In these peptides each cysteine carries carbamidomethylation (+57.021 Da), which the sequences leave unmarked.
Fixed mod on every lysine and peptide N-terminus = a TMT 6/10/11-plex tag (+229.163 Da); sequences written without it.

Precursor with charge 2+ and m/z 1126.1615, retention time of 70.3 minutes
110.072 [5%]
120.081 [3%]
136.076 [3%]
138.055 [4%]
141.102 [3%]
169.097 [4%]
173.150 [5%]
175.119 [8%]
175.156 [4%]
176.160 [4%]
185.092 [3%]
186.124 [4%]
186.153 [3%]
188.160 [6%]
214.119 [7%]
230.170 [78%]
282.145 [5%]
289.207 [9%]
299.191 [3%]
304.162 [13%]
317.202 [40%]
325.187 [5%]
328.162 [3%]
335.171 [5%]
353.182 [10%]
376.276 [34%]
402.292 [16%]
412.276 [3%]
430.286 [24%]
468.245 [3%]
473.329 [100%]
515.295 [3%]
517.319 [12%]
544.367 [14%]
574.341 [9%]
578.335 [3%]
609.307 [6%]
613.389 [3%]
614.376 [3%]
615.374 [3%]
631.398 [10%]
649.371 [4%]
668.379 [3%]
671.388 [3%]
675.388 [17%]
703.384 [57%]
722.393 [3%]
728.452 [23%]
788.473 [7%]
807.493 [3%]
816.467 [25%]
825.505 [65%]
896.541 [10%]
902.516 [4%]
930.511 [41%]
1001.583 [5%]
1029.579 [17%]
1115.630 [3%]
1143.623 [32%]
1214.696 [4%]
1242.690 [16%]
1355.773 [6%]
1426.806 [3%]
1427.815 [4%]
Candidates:
* SISGEINVNVIAPPSAPK (prob. 0.99)
Theoretical neutral mass: 2250.2989 Da | Precursor error: +4.2 ppm | Intensity explained: 88% | Bonds covered: 17 of 17 | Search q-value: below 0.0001 | Organism: Mus musculus | Neutral mass: 2250.308 Da | Residues the ladder does not order: none
Identified fragments:
110.072 [5%] <?>
120.081 [3%] <?>
136.076 [3%] <?>
138.055 [4%] <?>
141.102 [3%] <internal AP-CO>
169.097 [4%] <internal AP>
173.150 [5%] <?>
175.119 [8%] <?>
175.156 [4%] <?>
176.160 [4%] <?>
185.092 [3%] <internal PS>
186.124 [4%] <internal NV-CO>
186.153 [3%] <?>
188.160 [6%] <?>
214.119 [7%] <internal NV>
230.170 [78%] <intact tag>
282.145 [5%] <internal PPS>
289.207 [9%] <a1>
299.191 [3%] <?>
304.162 [13%] <?>
317.202 [40%] <b1>
325.187 [5%] <?>
328.162 [3%] <internal NVN>
335.171 [5%] <?>
353.182 [10%] <internal APPS>
376.276 [34%] <y1>
402.292 [16%] <a2>
412.276 [3%] <b2-H2O>
430.286 [24%] <b2>
468.245 [3%] <?>
473.329 [100%] <y2>
515.295 [3%] <?>
517.319 [12%] <b3>
544.367 [14%] <y3>
574.341 [9%] <b4>
578.335 [3%] <?>
609.307 [6%] <?>
613.389 [3%] <y4-H2O>
614.376 [3%] <y4-NH3>
615.374 [3%] <?>
631.398 [10%] <y4>
649.371 [4%] <?>
668.379 [3%] <?>
671.388 [3%] <?>
675.388 [17%] <a5>
703.384 [57%] <b5>
722.393 [3%] <?>
728.452 [23%] <y5>
788.473 [7%] <a6>
807.493 [3%] <y6-H2O>
816.467 [25%] <b6>
825.505 [65%] <y6>
896.541 [10%] <y7>
902.516 [4%] <y16-H2O++>
930.511 [41%] <b7>
1001.583 [5%] <a8>
1029.579 [17%] <b8>
1115.630 [3%] <a9>
1143.623 [32%] <b9>
1214.696 [4%] <a10>
1242.690 [16%] <b10>
1355.773 [6%] <b11>
1426.806 [3%] <b12>
1427.815 [4%] <b12 isotope>

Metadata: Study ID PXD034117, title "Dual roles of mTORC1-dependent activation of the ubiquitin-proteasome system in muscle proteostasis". Taxon: Mus musculus. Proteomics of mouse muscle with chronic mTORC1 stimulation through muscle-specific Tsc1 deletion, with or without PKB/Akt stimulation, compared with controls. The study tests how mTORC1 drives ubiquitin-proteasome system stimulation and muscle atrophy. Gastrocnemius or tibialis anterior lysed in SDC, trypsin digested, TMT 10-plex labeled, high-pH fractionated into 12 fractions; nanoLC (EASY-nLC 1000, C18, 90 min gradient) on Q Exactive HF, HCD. Experimental condition: material: skeletal muscle. Protein digestion was performed with trypsin. Instrument of acquisition: Q Exactive HF.